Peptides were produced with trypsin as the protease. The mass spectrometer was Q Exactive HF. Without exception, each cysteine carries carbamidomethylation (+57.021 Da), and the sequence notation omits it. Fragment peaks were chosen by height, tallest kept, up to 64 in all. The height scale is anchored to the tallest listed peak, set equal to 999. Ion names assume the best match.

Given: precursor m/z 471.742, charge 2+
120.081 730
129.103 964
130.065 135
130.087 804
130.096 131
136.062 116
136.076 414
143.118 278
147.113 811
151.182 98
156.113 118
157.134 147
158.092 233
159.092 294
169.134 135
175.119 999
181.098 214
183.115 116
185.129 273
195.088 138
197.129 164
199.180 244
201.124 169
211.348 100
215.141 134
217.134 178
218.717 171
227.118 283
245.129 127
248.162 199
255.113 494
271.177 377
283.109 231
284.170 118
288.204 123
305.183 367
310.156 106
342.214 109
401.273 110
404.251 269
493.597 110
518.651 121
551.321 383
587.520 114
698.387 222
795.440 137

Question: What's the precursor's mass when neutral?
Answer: 941.469 Da, calculated as (m/z − 1.00728) × 2.

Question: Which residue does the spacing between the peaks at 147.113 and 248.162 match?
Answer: The gap is 101.049, which matches threonine (T), residue mass 101.048.

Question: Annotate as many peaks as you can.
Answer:
147.113 y1
248.162 y2
305.183 y3
404.251 y4
551.321 y5
698.387 y6
795.440 y7
129.103 y1-H2O
130.087 y1-NH3
181.098 b2-CH4SO
120.081 imm. F

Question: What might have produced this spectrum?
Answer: M[+15.9949]PFFVGTK [99%]